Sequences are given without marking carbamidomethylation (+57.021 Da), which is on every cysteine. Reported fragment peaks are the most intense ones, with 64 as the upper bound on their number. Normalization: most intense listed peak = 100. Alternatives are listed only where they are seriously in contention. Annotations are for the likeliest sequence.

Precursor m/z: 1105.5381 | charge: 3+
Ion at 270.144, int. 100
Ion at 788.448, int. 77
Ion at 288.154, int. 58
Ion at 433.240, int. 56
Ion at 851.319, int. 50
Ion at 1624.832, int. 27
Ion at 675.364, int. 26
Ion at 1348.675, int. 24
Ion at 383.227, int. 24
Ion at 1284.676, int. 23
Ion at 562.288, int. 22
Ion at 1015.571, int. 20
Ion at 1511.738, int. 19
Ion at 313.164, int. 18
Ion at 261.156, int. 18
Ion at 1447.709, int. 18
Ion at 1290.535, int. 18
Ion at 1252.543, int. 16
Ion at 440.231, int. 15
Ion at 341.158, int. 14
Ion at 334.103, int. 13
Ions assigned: y2 +NK (261.156) | y4 +TA (433.240) | y5 +E (562.288) | y6 +L (675.364) | y7 +L (788.448) | y9 +QV (1015.571) | y12 +DM[Oxidation]A (1348.675) | y13 +Y (1511.738) | y14 +L (1624.832) | b3 +SVT (288.154) | y12-CH4SO (1284.676) | b3-H2O (270.144) | b4-H2O (383.227) | internal PGW (341.158) | internal PGWV (440.231)
Likeliest peptide: SVTLPEACTYEPGWVLYDM[Oxidation]AQVLLETANK
How sure: 90%
Modified residues: oxidation on M19
Calculated mass: 3313.5887 Da
Intensity explained: 80%
Bond coverage: 10 of 28
Residues whose order the peaks leave open: S1-T3, L4-V15, D18-A20, Q21-V22, T26-A27, N28-K29

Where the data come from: The protease used was trypsin. Acquisition instrument: Q Exactive Plus.